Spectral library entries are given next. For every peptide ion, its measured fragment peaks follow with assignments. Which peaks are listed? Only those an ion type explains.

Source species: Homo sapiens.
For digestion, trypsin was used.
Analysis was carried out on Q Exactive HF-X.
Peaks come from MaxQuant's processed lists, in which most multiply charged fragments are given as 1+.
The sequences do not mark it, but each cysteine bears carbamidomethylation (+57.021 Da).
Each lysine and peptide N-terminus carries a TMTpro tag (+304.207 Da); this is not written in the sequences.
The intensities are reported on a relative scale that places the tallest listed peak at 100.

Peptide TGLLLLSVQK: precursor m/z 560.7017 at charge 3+
(159.113, 9) <int SV-CO>
(183.113, 2) <int LS-H2O>
(187.108, 2) <int SV>
(199.181, 3) <int LL-CO>
(201.123, 3) <int LS>
(227.175, 1) <int LL>
(290.194, 1) <y2++>
(305.214, 7) <cleaved tag>
(406.262, 3) <b1>
(451.320, 31) <y1>
(463.284, 8) <b2>
(548.373, 8) <a3>
(562.352, 22) <y2-NH3>
(576.368, 53) <b3>
(579.380, 29) <y2>
(661.457, 6) <a4>
(678.448, 7) <y3>
(689.452, 100) <b4>
(748.455, 1) <y4-NH3>
(765.479, 11) <y4>
(774.542, 3) <a5>
(802.537, 40) <b5>
(878.561, 1) <y5>
(915.622, 4) <b6>
(984.642, 11) <b7-H2O>
Estimated probability: 0.99

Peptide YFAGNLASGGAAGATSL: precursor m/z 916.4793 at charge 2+
(143.082, 3) <int AA>
(155.082, 4) <int AT-H2O>
(161.092, 6) <int TS-CO>
(171.077, 9) <int TS-H2O>
(172.072, 5) <int GN>
(173.092, 4) <int AT>
(186.088, 4) <int GGA>
(189.087, 11) <int TS>
(200.103, 5) <int GAA>
(201.124, 3) <y2-H2O>
(202.082, 5) <int SGG>
(212.103, 6) <int GAT-H2O>
(219.134, 11) <y2>
(230.114, 7) <int GAT>
(243.109, 3) <int AGN>
(273.119, 8) <int ASGG>
(301.151, 4) <int AGAT>
(305.214, 6) <cleaved tag>
(320.182, 4) <y3>
(440.284, 6) <a1>
(468.278, 22) <b1>
(587.352, 2) <a2>
(615.347, 22) <b2>
(686.384, 28) <b3>
(743.406, 16) <b4>
(857.449, 100) <b5>
(942.538, 11) <a6>
(953.505, 3) <b6-NH3>
(970.533, 85) <b6>
(1024.543, 7) <b7-NH3>
(1041.571, 51) <b7>
(1110.590, 3) <b8-H2O>
(1111.577, 3) <b8-NH3>
(1128.603, 12) <b8>
(1167.612, 9) <b9-H2O>
(1185.623, 3) <b9>
(1224.632, 11) <b10-H2O>
(1242.645, 19) <b10>
(1295.670, 3) <b11-H2O>
(1313.683, 6) <b11>
Estimated probability: 0.99

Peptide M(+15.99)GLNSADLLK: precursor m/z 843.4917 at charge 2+
(305.215, 28) <cleaved tag>
(445.274, 12) <b2-CH4SO>
(451.321, 100) <y1>
(452.251, 18) <b1>
(509.273, 6) <b2>
(558.358, 20) <b3-CH4SO>
(564.405, 43) <y2>
(594.361, 6) <a3>
(622.357, 9) <b3>
(672.402, 26) <b4-CH4SO>
(677.490, 65) <y3>
(736.399, 12) <b4>
(759.434, 15) <b5-CH4SO>
(792.517, 28) <y4>
(823.431, 6) <b5>
(830.471, 14) <b6-CH4SO>
(863.554, 23) <y5>
(894.467, 5) <b6>
(945.498, 94) <b7-CH4SO>
(950.586, 20) <y6>
(1009.497, 29) <b7>
(1058.582, 44) <b8-CH4SO>
(1064.629, 19) <y7>
(1122.580, 12) <b8>
(1171.667, 38) <b9-CH4SO>
(1177.712, 7) <y8>
(1234.736, 18) <y9>
(1685.979, 28) <prec>
Estimated probability: 0.99

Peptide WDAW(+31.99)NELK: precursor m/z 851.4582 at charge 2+
(159.092, 5) <immonium W>
(244.093, 7) <int NE>
(305.214, 51) <cleaved tag>
(451.321, 100) <y1>
(463.300, 22) <a1>
(491.295, 29) <b1>
(564.405, 39) <y2>
(606.322, 90) <b2>
(649.361, 16) <a3>
(675.432, 4) <y3-H2O>
(677.359, 52) <b3>
(693.448, 17) <y3>
(790.459, 4) <y4-NH3>
(807.492, 57) <y4>
(877.417, 14) <b4-H2O>
(895.429, 56) <b4>
(1007.547, 5) <y5-H2O>
(1009.470, 12) <b5>
(1025.561, 7) <y5>
(1096.599, 12) <y6>
(1110.519, 6) <a6>
(1138.514, 30) <b6>
(1211.624, 9) <y7>
(1251.601, 13) <b7>
Estimated probability: 0.90